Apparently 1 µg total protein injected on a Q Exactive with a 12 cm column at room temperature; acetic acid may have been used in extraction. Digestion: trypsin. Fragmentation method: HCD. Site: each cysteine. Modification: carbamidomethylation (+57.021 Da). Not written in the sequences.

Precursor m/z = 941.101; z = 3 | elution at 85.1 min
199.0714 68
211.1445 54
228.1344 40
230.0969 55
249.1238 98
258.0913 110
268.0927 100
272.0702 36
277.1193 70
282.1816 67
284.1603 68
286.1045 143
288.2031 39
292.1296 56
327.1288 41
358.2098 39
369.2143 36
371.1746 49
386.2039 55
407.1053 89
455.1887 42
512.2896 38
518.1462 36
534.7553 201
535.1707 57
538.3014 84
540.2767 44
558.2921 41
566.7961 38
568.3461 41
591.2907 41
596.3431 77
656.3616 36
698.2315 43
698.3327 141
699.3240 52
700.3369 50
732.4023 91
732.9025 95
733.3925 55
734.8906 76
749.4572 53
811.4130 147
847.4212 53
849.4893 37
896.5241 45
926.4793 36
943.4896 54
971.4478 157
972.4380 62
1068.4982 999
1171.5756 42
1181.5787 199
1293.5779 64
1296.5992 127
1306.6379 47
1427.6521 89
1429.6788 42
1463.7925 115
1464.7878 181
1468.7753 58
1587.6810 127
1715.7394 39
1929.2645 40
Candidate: EFAPIASNIYQCMDLPCLCSYLR
Conf.: confident
PTMs: only the fixed ones | Calculated mass: 2820.2744 Da | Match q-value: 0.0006 | Order not fixed by the main ion series: E1-F2, A3-I5, A6-I9, S20-Y21, L22-R23
What each peak is: PI internal (211.1445) | NI internal (228.1344) | PC-CO internal (230.0969) | a2+ (249.1238) | PC internal (258.0913) | b2+ (277.1193) | API internal (282.1816) | y2+ (288.2031) | YQ internal (292.1296) | PIAS internal (369.2143) | LPC internal (371.1746) | IASN internal (386.2039) | CMD internal (407.1053) | y8++ (534.7553) | y4+ (538.3014) | b5-H2O+ (540.2767) | b5+ (558.2921) | y9++ (591.2907) | PIASNI internal (596.3431) | y5+ (698.3327) | y6+ (811.4130) | b9+ (943.4896) | y7+ (971.4478) | y8+ (1068.4982) | y9+ (1181.5787) | y10+ (1296.5992) | y11+ (1427.6521) | y12+ (1587.6810) | y13+ (1715.7394)